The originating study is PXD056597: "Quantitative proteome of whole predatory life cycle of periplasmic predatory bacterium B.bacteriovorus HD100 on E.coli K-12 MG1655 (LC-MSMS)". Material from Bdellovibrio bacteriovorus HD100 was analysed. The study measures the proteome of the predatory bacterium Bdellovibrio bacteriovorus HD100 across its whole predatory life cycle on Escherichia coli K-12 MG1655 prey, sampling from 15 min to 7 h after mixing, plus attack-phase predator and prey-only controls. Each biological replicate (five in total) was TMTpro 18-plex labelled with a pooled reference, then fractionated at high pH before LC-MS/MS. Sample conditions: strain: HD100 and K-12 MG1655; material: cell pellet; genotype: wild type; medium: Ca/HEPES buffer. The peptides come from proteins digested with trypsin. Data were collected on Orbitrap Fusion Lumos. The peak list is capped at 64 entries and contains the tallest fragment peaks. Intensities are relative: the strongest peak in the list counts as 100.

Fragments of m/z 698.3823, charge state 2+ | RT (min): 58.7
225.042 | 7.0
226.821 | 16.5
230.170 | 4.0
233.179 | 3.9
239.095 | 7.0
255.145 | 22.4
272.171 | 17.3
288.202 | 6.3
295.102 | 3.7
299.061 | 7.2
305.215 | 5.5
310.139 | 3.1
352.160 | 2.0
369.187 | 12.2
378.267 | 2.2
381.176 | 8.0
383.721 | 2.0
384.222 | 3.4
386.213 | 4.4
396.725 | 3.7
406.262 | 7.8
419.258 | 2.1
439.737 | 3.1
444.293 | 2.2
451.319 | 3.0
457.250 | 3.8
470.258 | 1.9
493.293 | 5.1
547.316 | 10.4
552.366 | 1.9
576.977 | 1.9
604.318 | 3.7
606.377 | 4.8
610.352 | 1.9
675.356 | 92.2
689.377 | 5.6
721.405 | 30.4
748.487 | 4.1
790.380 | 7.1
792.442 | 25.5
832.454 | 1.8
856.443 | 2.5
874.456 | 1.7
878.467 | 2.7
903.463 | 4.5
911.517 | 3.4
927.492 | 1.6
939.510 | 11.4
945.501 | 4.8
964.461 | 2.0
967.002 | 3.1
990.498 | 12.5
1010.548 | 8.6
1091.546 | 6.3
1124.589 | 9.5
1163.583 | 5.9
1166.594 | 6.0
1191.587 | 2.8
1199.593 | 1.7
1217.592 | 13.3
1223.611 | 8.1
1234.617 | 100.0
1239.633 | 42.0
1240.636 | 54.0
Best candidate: [+304.2071]-TSLDAFANPR
P(correct): 0.99
Alternatives: nothing close
PTMs: a TMTpro tag on the N-terminus
Calculated monoisotopic mass: 1394.7479 Da
Precursor mass error: +1.6 ppm
Share of listed intensity explained: 45%
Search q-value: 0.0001
Organism: Bdellovibrio bacteriovorus
Neutral mass: 1394.750 Da
Order not fixed by the main ion series: P9-R10
Assignments:
* 272.171 = y2
* 386.213 = y3
* 457.250 = y4
* 604.318 = y5
* 675.356 = y6
* 790.380 = y7
* 903.463 = y8
* 990.498 = y9
* 406.262 = b1
* 493.293 = b2
* 606.377 = b3
* 721.405 = b4
* 792.442 = b5
* 939.510 = b6
* 1010.548 = b7
* 1124.589 = b8
* 255.145 = y2-NH3
* 369.187 = y3-NH3
* 378.267 = a1
* 911.517 = a6
* 689.377 = precursor-H2O^2
* 305.215 = intact tag